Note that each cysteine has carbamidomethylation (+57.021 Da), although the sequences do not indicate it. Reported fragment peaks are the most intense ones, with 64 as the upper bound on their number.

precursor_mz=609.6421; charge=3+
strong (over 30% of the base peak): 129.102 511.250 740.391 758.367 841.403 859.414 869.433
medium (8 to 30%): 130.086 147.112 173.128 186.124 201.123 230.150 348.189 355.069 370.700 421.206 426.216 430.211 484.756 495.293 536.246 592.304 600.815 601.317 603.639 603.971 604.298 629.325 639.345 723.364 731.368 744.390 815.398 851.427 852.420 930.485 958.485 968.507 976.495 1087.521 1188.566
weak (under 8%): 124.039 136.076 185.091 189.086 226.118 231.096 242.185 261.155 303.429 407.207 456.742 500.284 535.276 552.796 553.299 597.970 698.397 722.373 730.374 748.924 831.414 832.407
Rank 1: none found
Measured neutral mass: 1825.904 Da

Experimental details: Protease: trypsin. Fragmentation mode: HCD.